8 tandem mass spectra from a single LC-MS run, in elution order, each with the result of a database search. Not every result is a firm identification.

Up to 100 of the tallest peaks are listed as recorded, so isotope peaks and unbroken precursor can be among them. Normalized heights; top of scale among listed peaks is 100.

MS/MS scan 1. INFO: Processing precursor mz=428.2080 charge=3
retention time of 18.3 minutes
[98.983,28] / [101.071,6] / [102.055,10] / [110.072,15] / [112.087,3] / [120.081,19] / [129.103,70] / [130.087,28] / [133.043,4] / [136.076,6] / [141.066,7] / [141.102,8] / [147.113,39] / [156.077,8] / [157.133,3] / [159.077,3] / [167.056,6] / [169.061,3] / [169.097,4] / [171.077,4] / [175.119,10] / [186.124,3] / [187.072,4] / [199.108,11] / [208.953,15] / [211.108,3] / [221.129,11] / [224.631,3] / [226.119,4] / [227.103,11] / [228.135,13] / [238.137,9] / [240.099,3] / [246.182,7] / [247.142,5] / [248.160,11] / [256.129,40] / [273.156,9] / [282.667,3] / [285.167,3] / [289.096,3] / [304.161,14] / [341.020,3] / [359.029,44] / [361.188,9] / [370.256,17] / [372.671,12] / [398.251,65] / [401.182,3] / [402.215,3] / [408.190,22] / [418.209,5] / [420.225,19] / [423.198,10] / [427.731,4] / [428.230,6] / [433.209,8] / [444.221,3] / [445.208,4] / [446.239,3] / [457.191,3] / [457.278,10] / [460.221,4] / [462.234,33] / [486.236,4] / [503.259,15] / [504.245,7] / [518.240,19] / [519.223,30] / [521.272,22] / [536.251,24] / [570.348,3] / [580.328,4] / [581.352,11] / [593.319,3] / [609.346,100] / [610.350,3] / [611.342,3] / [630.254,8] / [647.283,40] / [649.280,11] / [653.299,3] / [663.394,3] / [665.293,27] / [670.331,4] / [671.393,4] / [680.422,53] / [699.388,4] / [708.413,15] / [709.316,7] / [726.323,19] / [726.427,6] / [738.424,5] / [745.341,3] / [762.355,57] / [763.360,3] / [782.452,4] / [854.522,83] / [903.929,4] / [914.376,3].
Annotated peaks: 147.11 (y1), 248.16 (y2), 408.19 (y3), 536.25 (y4), 665.29 (y5), 273.16 (b2), 420.23 (b3), 521.27 (b4), 129.10 (y1-H2O), 130.09 (y1-NH3), 518.24 (y4-H2O), 519.22 (y4-NH3), 647.28 (y5-H2O), 372.67 (y6-H2O^2+), 423.20 (y7-H2O^2+), 256.13 (b2-NH3), 402.22 (b3-H2O), 503.26 (b4-H2O), 504.25 (b4-NH3), 101.07 (Imm-Q), 102.06 (Imm-E), 120.08 (Imm-F), 133.04 (Imm-C(cam))
Best match: SK[Carbamidomethyl]FTPEQC[Carbamidomethyl]TK [low]; or [Carbamidomethyl]-SKFTPEQC[Carbamidomethyl]TK [very low]
The site of the modification is ambiguous.

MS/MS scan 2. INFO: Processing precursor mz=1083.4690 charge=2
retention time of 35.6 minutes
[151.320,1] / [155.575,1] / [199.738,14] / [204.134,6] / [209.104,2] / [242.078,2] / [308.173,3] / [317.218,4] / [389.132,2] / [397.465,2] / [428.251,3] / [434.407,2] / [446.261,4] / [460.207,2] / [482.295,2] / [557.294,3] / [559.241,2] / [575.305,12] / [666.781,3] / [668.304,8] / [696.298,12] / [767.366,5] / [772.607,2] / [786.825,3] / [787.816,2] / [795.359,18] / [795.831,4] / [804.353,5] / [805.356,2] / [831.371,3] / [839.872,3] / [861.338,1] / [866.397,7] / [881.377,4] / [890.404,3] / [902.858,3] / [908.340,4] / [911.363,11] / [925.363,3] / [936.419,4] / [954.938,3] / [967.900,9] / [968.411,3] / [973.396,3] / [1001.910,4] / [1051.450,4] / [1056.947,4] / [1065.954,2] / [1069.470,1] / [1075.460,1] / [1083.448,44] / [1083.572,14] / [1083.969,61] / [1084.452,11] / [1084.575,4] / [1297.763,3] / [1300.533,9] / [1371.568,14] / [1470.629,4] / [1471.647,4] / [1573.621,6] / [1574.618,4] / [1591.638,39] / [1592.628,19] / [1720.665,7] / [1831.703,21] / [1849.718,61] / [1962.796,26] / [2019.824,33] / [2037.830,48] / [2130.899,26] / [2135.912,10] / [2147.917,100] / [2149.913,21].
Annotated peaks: 204.13 (y2), 317.22 (y3), 446.26 (y4), 575.31 (y5), 1300.53 (y12), 1371.57 (y13), 1470.63 (y14), 804.35 (y15^2+), 839.87 (y16^2+), 389.13 (b4), 559.24 (b6), 696.30 (b7), 795.36 (b8), 866.40 (b9), 1591.64 (b16), 1720.67 (b17), 1849.72 (b18), 925.36 (b18^2+), 1962.80 (b19), 2019.82 (b20), 428.25 (y4-H2O), 557.29 (y5-H2O), 795.83 (y15-NH3^2+), 831.37 (y16-NH3^2+), 242.08 (b3-H2O), 1573.62 (b16-H2O), 787.82 (b16-NH3^2+), 1831.70 (b18-H2O), 973.40 (b19-NH3^2+), 1001.91 (b20-NH3^2+), 668.30 (a7), 767.37 (a8), 209.10 (internal AH), 308.17 (internal VAH), 1574.62 (b16-H2O iso1), 1592.63 (b16 iso1)
Best match: GSDEVAHVASVSANNDEEIGK, carrying a calcium ion in place of two protons (+37.947 Da) at an undetermined site [fairly high]

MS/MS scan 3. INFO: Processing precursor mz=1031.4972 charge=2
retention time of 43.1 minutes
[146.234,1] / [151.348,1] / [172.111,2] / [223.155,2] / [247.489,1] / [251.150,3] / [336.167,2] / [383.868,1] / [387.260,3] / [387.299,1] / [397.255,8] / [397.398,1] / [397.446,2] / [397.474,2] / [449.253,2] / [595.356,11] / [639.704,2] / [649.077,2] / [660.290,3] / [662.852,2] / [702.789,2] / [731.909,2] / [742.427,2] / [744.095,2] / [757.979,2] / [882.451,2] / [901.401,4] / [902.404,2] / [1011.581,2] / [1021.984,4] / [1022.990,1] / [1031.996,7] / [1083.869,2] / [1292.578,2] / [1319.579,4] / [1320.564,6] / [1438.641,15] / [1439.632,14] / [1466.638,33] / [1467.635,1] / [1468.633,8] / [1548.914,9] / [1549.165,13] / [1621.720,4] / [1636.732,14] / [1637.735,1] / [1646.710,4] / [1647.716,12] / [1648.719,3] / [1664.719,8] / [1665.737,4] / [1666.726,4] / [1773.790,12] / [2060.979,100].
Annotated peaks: 397.26 (y3), 595.36 (y5), 742.43 (y6), 1319.58 (b13), 660.29 (b13^2+), 1466.64 (b14), 1664.72 (b16), 901.40 (b17^2+), 1773.79 (y17-H2O), 1646.71 (b16-H2O), 1647.72 (b16-NH3), 1438.64 (a14), 1021.98 (prec-H2O^2+), 2060.98 (prec), 336.17 (internal PTH), 449.25 (internal PTHI), 1467.64 (b14 iso1), 1648.72 (b16-NH3 iso1)
Best match: IRDC[Carbamidomethyl]GIC[Carbamidomethyl]GMGGAAFPTHIK as its M+1 isotope [low]

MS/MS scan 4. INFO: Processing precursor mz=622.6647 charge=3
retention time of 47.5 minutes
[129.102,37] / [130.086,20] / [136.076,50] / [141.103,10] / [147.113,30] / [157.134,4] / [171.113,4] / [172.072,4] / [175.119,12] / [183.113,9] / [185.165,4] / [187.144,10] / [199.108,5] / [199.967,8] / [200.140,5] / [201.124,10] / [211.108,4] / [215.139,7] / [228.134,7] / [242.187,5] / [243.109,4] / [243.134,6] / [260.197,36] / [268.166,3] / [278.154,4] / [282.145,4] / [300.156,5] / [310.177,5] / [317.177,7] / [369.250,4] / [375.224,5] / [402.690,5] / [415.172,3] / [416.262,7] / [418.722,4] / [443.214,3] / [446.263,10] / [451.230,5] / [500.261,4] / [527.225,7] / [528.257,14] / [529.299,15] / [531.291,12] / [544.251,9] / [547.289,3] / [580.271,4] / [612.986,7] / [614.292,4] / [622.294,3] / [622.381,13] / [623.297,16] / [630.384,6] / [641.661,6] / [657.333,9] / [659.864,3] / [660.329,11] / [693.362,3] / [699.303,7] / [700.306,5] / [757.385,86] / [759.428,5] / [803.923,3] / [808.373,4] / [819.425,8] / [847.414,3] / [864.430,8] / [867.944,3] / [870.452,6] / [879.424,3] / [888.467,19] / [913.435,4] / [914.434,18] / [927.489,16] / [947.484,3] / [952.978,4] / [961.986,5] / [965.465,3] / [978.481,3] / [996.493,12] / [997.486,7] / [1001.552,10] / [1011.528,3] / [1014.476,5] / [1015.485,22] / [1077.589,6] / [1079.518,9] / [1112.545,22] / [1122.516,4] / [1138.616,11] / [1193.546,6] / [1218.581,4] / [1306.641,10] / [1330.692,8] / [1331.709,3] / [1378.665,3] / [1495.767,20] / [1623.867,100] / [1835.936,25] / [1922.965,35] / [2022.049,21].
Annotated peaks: 147.11 (y1), 260.20 (y2), 375.22 (y3), 446.26 (y4), 630.38 (y6), 759.43 (y7), 888.47 (y8), 1001.55 (y9), 1138.62 (y10), 819.43 (y15^2+), 228.13 (b2), 864.43 (b8), 1306.64 (b12), 129.10 (y1-H2O), 130.09 (y1-NH3), 242.19 (y2-H2O), 870.45 (y8-H2O), 867.94 (y16-NH3^2+), 211.11 (b2-NH3), 847.41 (b8-NH3), 1218.58 (b11-NH3), 200.14 (a2), 243.11 (internal NGA), 300.16 (internal IAD), 443.21 (internal IEEA)
Best match: INGADKQHIEEAIADLK as its M+1 isotope [high]
PTMs: none
Intensity explained: 25%
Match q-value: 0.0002

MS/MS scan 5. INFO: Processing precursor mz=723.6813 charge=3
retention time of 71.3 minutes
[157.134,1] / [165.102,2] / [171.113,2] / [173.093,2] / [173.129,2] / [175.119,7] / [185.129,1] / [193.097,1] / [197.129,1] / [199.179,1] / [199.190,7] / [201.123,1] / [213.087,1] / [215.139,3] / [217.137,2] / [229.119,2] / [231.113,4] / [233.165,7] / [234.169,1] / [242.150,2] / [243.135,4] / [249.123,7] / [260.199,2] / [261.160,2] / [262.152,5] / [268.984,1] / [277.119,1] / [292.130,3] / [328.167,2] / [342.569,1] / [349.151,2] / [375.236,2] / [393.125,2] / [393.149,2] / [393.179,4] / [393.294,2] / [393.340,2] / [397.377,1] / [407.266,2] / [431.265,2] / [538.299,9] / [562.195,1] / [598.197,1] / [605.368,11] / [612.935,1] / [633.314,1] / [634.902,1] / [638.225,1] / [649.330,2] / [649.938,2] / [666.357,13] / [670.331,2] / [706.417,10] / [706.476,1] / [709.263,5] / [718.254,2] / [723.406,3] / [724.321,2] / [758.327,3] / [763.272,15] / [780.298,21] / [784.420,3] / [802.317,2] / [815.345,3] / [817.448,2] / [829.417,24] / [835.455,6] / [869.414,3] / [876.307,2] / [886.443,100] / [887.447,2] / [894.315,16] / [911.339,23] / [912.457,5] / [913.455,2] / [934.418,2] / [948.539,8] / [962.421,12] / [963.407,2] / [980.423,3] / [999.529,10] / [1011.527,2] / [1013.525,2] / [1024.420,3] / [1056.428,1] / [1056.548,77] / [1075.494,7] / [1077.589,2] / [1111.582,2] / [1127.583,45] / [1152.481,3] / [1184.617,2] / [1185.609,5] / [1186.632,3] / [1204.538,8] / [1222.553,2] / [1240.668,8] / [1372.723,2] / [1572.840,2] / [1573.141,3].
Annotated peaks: 175.12 (y1), 262.15 (y2), 375.24 (y3), 538.30 (y4), 666.36 (y5), 829.42 (y6), 886.44 (y7), 999.53 (y8), 1056.55 (y9), 1127.58 (y10), 1240.67 (y11), 638.23 (b5), 709.26 (b6), 780.30 (b7), 649.33 (y5-NH3), 869.41 (y7-NH3), 763.27 (b7-NH3), 157.13 (internal IA-CO), 171.11 (internal GL), 173.13 (internal LS-CO), 185.13 (internal IA), 201.12 (internal LS), 242.15 (internal IAG), 292.13 (internal YQ), 349.15 (internal GYQ), 887.45 (y7 iso1)
Best match: FC[Carbamidomethyl]TDNAAM[Oxidation]IAGLGYQYLSR as its M+2 isotope [fairly high]; or FTC[Carbamidomethyl]DNAAM[Oxidation]IAGLGYQYLSR as its M+2 isotope [very low]
The order of two neighbouring residues is in doubt.
PTMs: carbamidomethylation on C2 and oxidation on M8
Intensity explained: 59%
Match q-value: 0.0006

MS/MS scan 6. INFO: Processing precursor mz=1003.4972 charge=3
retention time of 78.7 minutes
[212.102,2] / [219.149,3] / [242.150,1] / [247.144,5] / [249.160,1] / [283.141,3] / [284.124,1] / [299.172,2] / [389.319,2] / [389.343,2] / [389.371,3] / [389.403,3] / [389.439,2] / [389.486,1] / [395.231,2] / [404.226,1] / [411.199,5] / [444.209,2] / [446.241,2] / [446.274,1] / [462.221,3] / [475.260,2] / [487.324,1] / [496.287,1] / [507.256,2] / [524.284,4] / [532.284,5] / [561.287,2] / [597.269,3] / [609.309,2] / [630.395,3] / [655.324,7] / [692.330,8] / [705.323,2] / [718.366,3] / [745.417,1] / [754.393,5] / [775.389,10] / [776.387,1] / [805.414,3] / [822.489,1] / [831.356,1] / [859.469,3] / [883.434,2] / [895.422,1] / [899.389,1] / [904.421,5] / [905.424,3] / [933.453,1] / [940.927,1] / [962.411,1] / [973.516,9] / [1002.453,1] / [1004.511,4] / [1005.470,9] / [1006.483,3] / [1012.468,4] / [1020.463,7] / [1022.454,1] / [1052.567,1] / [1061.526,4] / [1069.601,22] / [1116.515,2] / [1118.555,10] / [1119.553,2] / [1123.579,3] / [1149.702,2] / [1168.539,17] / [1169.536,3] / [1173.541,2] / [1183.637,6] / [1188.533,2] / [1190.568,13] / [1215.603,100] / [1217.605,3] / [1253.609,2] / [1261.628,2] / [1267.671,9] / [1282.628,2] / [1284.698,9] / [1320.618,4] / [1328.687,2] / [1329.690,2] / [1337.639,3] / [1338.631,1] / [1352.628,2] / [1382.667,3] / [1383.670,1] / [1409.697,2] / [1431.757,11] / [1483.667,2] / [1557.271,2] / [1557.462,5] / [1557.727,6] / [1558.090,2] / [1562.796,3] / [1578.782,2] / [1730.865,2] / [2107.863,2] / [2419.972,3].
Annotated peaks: 462.22 (y4), 561.29 (y5), 692.33 (y6), 805.41 (y7), 1061.53 (y10), 1118.56 (y11), 247.14 (b2), 1020.46 (b10), 1190.57 (b12), 1337.64 (b13), 444.21 (y4-H2O), 1116.52 (b11-NH3), 1173.54 (b12-NH3), 1320.62 (b13-NH3), 1483.67 (b14-NH3), 219.15 (a2), 1119.55 (y11 iso1), 1338.63 (b13 iso1)
Best match: VFISDESGNALGFYYLP[Oxidation]GGAQLMVEEGK as its M+1 isotope [fairly high]
PTMs: oxidation on P17
Intensity explained: 17%

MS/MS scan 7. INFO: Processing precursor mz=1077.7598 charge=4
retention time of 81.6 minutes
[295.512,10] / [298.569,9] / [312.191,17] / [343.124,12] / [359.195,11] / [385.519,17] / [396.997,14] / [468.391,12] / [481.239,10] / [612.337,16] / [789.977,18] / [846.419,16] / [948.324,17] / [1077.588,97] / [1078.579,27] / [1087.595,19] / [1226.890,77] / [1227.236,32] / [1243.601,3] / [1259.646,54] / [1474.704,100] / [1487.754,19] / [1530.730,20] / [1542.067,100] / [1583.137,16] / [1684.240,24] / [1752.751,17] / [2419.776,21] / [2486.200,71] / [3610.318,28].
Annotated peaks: 846.42 (y6), 1087.60 (y8), 1259.65 (y10), 1487.75 (y12), 2486.20 (y22), 1243.60 (y22^2+), 612.34 (b7-H2O), 312.19 (internal IPT)
Best match: TAVGTSIPTIFC[Carbamidomethyl]DEDDVVGEHAASFEAIDGDKLYYLMTR as its M+1 isotope [low]

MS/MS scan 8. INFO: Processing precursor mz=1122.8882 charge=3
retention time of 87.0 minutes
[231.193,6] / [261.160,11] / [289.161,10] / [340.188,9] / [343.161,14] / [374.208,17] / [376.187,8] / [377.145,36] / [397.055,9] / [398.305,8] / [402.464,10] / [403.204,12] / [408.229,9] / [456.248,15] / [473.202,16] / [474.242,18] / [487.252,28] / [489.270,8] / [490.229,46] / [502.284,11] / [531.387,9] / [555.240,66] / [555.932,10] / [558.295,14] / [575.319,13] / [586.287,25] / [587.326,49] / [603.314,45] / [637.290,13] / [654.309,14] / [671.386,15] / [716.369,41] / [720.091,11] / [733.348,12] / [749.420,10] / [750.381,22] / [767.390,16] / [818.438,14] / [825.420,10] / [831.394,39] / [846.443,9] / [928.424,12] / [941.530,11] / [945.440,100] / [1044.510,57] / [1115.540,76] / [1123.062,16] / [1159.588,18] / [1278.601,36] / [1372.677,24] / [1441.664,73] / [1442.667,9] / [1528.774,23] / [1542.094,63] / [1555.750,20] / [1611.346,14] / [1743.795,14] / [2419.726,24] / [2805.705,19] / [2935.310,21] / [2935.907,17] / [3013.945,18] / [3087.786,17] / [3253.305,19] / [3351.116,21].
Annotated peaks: 289.16 (y2), 403.20 (y3), 474.24 (y4), 587.33 (y5), 716.37 (y6), 831.39 (y7), 945.44 (y8), 1044.51 (y9), 1115.54 (y10), 1278.60 (y11), 1441.66 (y12), 1159.59 (b11), 928.42 (y8-NH3), 654.31 (b6-H2O), 343.16 (internal NLD), 555.24 (internal PVNED), 1442.67 (y12 iso1)
Best match: TINLDDAVFGLPVNEDVIYYAVNN[Deamidated]ELANNR [fairly high]
PTMs: deamidation on N24
Intensity explained: 44%
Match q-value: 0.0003

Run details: Experimental condition: organism: Treponema phagedenis; material: cell pellet. The peptides come from proteins digested with trypsin. MS used: Q Exactive.